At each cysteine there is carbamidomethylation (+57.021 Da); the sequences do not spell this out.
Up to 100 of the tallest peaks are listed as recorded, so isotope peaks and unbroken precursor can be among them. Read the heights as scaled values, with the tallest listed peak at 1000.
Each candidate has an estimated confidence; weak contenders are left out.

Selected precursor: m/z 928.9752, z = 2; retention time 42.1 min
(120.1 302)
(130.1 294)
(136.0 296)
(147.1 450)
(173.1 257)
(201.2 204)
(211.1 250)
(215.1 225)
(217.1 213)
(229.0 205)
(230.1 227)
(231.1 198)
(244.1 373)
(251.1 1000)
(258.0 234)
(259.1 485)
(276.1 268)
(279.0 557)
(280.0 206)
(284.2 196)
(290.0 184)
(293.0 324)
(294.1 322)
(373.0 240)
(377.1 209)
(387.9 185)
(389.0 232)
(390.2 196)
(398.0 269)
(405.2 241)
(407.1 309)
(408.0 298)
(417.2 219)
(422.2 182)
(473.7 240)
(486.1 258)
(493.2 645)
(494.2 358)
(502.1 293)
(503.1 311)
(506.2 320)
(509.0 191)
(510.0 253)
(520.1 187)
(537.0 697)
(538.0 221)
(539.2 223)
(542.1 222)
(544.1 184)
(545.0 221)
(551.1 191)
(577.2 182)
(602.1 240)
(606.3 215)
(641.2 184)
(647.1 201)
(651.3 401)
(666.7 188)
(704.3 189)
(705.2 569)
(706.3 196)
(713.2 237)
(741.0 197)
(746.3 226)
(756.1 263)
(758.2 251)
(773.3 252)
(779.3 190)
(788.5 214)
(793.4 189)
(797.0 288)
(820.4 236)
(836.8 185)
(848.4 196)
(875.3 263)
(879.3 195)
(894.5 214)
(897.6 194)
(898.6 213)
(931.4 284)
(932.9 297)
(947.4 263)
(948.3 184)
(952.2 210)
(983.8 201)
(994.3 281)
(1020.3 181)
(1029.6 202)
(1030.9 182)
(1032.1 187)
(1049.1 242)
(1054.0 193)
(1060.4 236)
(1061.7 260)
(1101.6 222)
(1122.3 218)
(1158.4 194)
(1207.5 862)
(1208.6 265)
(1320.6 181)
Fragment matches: 147.1 y1 +K, 422.2 y3 +QF, 493.2 y4 +A, 606.3 y5 +L, 705.2 y6 +V, 947.4 y8 +QN, 1060.4 y9 +I, 1207.5 y10 +F, 1320.6 y11 +I, 279.0 b2 +DY, 537.0 b4 +EE, 797.0 b6 +IF, 276.1 y2-18, 779.3 b6-18, 1020.3 b8-18, 251.1 a2, 509.0 a4, 120.1 F immonium, 136.0 Y immonium, 538.0 b4 iso1, 706.3 y6 iso1, 948.3 y8 iso1, 1208.6 y10 iso1
Putative peptide: DYEEIFIQNVLAQFK, 0.99
Modified residues: none
Elemental formula: C87H129N19O26
Calculated mass: 1855.9356 Da
Explained intensity: 32%
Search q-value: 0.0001
Organism: Drosophila melanogaster
Observed mass: 1855.936 Da
Stretches of unproven order: D1-Y2, Q8-N9, Q13-F14

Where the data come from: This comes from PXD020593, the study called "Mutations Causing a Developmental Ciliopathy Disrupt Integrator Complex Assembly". Species in the dataset: Drosophila melanogaster and Homo sapiens. Sample details: strain: S2. The proteins had been digested by trypsin. Spectrometer: Orbitrap Fusion. Fragment m/z values are accurate only to about 0.5.